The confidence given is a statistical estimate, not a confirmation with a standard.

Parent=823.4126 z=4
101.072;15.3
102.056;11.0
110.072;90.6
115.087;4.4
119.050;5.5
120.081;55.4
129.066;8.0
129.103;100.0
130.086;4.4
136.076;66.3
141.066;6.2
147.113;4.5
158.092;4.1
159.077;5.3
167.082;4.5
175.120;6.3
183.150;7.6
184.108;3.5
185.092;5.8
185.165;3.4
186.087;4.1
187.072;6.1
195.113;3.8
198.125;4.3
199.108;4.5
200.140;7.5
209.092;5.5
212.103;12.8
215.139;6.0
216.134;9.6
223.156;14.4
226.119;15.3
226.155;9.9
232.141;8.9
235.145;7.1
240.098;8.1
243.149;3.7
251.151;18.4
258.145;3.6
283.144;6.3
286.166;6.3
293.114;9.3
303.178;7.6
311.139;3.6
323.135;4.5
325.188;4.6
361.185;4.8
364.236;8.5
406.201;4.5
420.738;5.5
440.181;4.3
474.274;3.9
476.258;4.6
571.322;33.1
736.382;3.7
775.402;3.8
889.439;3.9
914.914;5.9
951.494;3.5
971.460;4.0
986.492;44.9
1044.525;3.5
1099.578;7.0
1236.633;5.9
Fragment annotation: y1 (175.120), y2 (303.178), y6 (775.402), y7 (889.439), y8 (986.492), y9 (1099.578), y10 (1236.633), y15++ (951.494), y17++ (1044.525), b2 (187.072), b15++ (914.914), b16++ (971.460), y1-NH3 (158.092), a2 (159.077), internal-PN-CO (184.108), internal-PN (212.103), internal-LT (215.139), internal-LH-CO (223.156), internal-LH (251.151), internal-KE (258.145), internal-FY-CO (283.144), internal-YE (293.114), internal-FY (311.139), internal-LPN (325.188), internal-ILH (364.236), internal-YEI (406.201), internal-FYE (440.181), imm Q (101.072), imm E (102.056), imm H (110.072), imm F (120.081), imm Y (136.076)
Best hit: ADNKFNKEQQN(deam)AFYEILHLPNLTEEQR, 0.70 / ADN(deam)KFNKEQQNAFYEILHLPNLTEEQR, 0.05 / ADNKFN(deam)KEQQNAFYEILHLPNLTEEQR, 0.05 / something unlisted, 0.20
The peaks do not settle the modification site.
Taxon: Staphylococcus aureus

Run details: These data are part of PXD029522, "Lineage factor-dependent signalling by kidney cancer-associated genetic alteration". The biological material was derived from Homo sapiens. Experimental condition: material: cells; health: clear cell renal cell carcinoma; treatment: anti-PAX8 pull-down. Enzyme used for proteolysis: trypsin. The instrument in this experiment was Q Exactive; ions were fragmented by HCD.